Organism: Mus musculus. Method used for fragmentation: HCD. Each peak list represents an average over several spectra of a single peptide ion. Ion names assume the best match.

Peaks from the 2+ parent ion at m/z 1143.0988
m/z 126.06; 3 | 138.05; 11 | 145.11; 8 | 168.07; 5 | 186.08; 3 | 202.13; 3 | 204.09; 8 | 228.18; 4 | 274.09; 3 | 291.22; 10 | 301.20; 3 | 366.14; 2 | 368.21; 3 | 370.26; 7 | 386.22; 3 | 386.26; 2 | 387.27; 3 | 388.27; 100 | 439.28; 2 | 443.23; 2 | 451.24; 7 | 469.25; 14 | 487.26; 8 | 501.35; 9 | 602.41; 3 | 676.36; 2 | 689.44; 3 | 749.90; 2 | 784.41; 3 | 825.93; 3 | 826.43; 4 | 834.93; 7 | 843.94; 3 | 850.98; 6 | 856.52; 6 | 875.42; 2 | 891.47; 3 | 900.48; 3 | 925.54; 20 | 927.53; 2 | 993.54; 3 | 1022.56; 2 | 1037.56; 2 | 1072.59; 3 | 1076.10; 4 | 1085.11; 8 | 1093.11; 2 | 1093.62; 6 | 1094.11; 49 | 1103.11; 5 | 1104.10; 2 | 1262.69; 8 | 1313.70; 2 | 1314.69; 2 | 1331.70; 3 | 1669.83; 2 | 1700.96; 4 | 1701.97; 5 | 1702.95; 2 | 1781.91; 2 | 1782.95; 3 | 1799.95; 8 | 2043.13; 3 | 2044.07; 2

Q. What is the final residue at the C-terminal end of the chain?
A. That is lysine (K).

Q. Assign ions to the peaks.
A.
* 291.22 = y1 +K[iTRAQ4plex]
* 388.27 = y2 +P
* 501.35 = y3 +L
* 602.41 = y4 +T
* 689.44 = y5 +S
* 1262.69 = y11
* 202.13 = b1 +[iTRAQ4plex]-G
* 386.22 = b3 +PS
* 487.26 = b4 +T
* 856.52 = b6 +PK[iTRAQ4plex]
* 370.26 = y2-H2O
* 1331.70 = y12-H3PO4
* 1700.96 = y14-H3PO4
* 1781.91 = y14-NH3
* 850.98 = y14-H3PO4(2+)
* 993.54 = y17-H3PO4(2+)
* 368.21 = b3-H2O
* 469.25 = b4-H2O
* 925.54 = b7-H3PO4
* 676.36 = b12-H3PO4(2+)
* 749.90 = b13-H3PO4(2+)
* 843.94 = b15-H3PO4(2+)
* 1799.95 = b16-H3PO4
* 900.48 = b16-H3PO4(2+)
* 1094.11 = precursor-H3PO4(2+)
* 145.11 = cleaved tag
* 1701.97 = y14-H3PO4+i
* 1702.95 = y14-H3PO4+2i

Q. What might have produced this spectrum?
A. {"[iTRAQ4plex]-GPSTPK[iTRAQ4plex]S[Phospho]PGASNFSTLPK[iTRAQ4plex]": "secure, 99%"}

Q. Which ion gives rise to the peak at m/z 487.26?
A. m/z 487.26 is b4: the first 4 residues (GPST), charge 1+.

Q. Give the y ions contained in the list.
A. y1, y2, y3, y4, y5 and y11.

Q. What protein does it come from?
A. Ubiquitin carboxyl-terminal hydrolase 15 (Usp15, Q8R5H1), residues 223 to 240.

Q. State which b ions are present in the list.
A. b1, b3, b4 and b6.